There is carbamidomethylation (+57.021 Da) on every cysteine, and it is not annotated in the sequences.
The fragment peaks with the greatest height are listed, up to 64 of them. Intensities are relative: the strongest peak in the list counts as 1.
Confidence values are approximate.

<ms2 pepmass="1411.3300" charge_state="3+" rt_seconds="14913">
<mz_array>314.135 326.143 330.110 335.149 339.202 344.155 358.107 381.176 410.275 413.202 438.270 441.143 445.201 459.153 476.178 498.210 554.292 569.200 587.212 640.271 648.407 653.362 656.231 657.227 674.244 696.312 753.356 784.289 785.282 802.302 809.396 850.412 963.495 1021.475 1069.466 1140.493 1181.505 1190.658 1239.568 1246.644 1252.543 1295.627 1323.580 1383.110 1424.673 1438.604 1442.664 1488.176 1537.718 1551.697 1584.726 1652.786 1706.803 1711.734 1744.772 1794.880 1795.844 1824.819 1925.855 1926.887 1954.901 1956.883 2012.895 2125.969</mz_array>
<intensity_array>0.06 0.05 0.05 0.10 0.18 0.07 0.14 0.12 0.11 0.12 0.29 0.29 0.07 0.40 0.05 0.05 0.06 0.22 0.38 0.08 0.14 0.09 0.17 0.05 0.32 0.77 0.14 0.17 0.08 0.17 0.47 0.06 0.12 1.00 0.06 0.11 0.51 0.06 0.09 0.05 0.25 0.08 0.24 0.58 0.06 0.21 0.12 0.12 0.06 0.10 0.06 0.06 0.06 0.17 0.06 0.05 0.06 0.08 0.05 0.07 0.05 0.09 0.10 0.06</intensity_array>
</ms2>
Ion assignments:
mz,ion
335.149,y2 +CR
498.210,y3 +Y
696.312,y5 +PT
809.396,y6 +L
1021.475,y8 +PD
1181.505,y9 +C
1252.543,y10 +A
1323.580,y11 +A
1438.604,y12 +D
1551.697,y13 +L
1711.734,y14 +C
1824.819,y15 +L
1925.855,y16 +T
2012.895,y17 +S
2125.969,y18 +L
1383.110,y24++
1488.176,y26++ +PL
1537.718,y27++ +V
1706.803,y31++
476.178,b4
587.212,b5-NH3
674.244,b6-NH3
802.302,b7-NH3
1069.466,b10-NH3
1140.493,b11-NH3
1239.568,b12-NH3
326.143,QSQ-H2O internal
339.202,QPL internal
344.155,QSQ internal
381.176,PPAD internal
438.270,PLGAV internal
445.201,TQSQ internal
640.271,PPADCV internal
Matches:
1. CDVTQSQPLGAVPLPPADCVLSTLCLDAACPDLPTYCR via the M+1 peak [0.70]
2. CDVTQ(+0.98)SQPLGAVPLPPADCVLSTLCLDAACPDLPTYCR [0.15]
3. CDVTQSQ(+0.98)PLGAVPLPPADCVLSTLCLDAACPDLPTYCR [0.05]
From protein: Nicotinamide N-methyltransferase (NNMT, P40261); Position in protein: 141-178; Organism: Homo sapiens; Observed mass: 4230.968 Da (M+1 peak)

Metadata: The biological source of the sample is Homo sapiens. The sample: strain: OVISE; material: cultured cells; genotype: ARID1A mutant with tet-inducible wild-type ARID1A; treatment: vehicle (DMSO); time: 96 h; medium: RPMI 1640 with 10% fetal calf serum. The protease here was trypsin. MS/MS fragmentation: HCD.